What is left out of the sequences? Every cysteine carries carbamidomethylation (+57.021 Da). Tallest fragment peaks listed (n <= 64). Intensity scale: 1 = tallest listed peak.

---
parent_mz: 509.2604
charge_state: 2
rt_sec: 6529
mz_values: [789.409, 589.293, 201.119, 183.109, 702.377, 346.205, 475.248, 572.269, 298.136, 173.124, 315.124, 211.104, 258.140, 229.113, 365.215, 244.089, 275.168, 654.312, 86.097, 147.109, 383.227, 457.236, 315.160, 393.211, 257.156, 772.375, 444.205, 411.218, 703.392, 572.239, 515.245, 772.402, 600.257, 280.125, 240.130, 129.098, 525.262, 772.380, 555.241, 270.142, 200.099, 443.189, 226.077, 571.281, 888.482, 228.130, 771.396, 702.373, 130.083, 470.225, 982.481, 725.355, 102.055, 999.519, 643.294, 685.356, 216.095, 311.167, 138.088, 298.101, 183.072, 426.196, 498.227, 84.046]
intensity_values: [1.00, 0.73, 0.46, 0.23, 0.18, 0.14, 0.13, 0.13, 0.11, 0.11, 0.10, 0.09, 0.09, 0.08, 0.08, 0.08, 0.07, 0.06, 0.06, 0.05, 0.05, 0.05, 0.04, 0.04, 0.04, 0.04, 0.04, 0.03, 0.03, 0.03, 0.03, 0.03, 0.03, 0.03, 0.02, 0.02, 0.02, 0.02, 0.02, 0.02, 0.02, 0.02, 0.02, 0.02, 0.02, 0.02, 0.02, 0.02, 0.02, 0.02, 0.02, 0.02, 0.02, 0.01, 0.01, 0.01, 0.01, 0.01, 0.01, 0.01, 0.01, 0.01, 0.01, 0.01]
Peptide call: EVSLNEAQK
Estimated confidence: very strong
Modifications: none; Explained intensity: 62%; Backbone bonds with an ion: 7 of 8; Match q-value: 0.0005; Protein: Leucine--tRNA ligase (leuS, P56457); Position in protein: 644-652; Residues whose order the peaks leave open: Q8-K9
Interpreted peaks: y7 at 789.41 | y5 at 589.29 | y6 at 702.38 | y3 at 346.21 | y4 at 475.25 | y5-NH3 at 572.27 | b3-H2O at 298.14 | b2-H2O at 211.10 | y2-NH3 at 258.14 | y2 at 275.17 | b6-H2O at 654.31 | L/I immonium at 86.10 | y4-H2O at 457.24 | internal SLNE at 444.21 | b4-H2O at 411.22 | b5-H2O at 525.26 | y7-NH3 at 772.38 | internal NEAQ at 443.19 | y5-H2O at 571.28 | y8 at 888.48 | y7-H2O at 771.40 | b7-H2O at 725.36 | a1 at 102.06 | y6-NH3 at 685.36 | E-H2O immonium at 84.05

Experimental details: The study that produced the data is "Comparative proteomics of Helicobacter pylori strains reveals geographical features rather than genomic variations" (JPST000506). Sample details: organism: Helicobacter pylori. Peptides were generated by digestion with trypsin.